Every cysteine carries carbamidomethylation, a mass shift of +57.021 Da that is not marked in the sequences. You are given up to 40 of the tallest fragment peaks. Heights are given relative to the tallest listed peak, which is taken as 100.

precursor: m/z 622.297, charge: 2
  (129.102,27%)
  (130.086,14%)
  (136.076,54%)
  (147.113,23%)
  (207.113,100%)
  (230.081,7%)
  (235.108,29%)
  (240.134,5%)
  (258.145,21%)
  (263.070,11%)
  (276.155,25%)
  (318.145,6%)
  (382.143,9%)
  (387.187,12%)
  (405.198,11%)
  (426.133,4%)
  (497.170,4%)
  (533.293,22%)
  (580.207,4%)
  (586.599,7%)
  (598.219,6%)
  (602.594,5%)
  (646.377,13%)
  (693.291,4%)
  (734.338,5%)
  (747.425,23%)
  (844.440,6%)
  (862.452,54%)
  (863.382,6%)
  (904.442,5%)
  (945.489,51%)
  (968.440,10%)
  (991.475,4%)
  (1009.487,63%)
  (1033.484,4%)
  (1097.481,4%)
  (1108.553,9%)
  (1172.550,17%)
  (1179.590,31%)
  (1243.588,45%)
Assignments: y1 = 147.113; y2 = 276.155; y3 = 405.198; y4 = 533.293; y5 = 646.377; y6 = 747.425; y7 = 862.452; y8 = 1009.487; y9 = 1172.550; b2 = 235.108; b3 = 382.143; b4 = 497.170; b5 = 598.219; b8 = 968.440; b9 = 1097.481; y1-H2O = 129.102; y1-NH3 = 130.086; y2-H2O = 258.145; y3-H2O = 387.187; y7-H2O = 844.440; y8-CH4SO = 945.489; y8-H2O = 991.475; y9-CH4SO = 1108.553; b3-CH4SO = 318.145; b5-H2O = 580.207; b6-H2O = 693.291; b8-CH4SO = 904.442; b9-CH4SO = 1033.484; a2 = 207.113; prec = 1243.588; int. M(+15.99)D = 263.070; int. YM(+15.99)D = 426.133; imm Y = 136.076
Ranked matches:
* AYM(+15.99)DTIKEEK (confidence 99%)
PTMs: oxidation on M3; Chemical formula: C53H86N12O20S; Theoretical neutral mass: 1242.5802 Da; Explained intensity: 91%; Bonds covered: 9 of 9; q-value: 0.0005; Precursor neutral mass: 1242.579 Da; Residues whose order the peaks leave open: none

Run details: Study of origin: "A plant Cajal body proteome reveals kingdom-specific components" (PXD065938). Source organism: Nicotiana benthamiana. Formaldehyde-fixed leaves; FANS then FAPS of CoilinA-GFP particles, ultracentrifugation; or TurboID biotin labelling with streptavidin enrichment. SDS-PAGE in-gel digestion, C18 StageTips; nanoLC-MS/MS on Exploris 480 (top20 HCD) or Q Exactive HF (top7). The sample: material: leaf; extract: streptavidin-enriched biotinylated proteins; treatment: biotin labelling; method: Q Exactive HF, top7; pooled peak list. Digestion: trypsin. The peak lists were processed by MaxQuant, which moves fragments of known charge to their 1+ m/z.